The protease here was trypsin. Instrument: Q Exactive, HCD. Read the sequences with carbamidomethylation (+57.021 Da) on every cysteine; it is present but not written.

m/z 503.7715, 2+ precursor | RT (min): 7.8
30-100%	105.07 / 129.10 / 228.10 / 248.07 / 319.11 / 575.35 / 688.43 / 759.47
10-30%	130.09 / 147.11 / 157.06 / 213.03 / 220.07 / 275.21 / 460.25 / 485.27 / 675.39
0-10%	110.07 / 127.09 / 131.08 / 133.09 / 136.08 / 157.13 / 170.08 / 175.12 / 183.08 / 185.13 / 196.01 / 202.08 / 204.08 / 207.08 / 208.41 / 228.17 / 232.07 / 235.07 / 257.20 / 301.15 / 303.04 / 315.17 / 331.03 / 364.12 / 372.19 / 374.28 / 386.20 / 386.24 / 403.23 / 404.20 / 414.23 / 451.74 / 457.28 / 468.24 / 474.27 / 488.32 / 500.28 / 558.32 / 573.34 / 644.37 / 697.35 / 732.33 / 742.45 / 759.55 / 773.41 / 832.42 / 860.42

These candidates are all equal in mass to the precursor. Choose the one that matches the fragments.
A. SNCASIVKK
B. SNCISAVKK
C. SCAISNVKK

C: SCAISNVKK. Matching b and y ions: 8 for A, 8 for B and 11 for C.

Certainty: 99%
Labelled peaks:
129.10 y1-H2O
130.09 y1-NH3
147.11 y1
157.13 internal AI-CO
185.13 internal AI
202.08 internal SN
204.08 internal CA-CO
220.07 a2
228.17 internal VK
232.07 internal CA
248.07 b2
257.20 y2-H2O
275.21 y2
301.15 internal SNV
315.17 internal ISN
319.11 b3
374.28 y3
386.20 internal AISN
414.23 internal ISNV
451.74 y8-NH3++
460.25 y8++
488.32 y4
558.32 y5-NH3
575.35 y5
688.43 y6
732.33 b7
742.45 y7-NH3
759.47 y7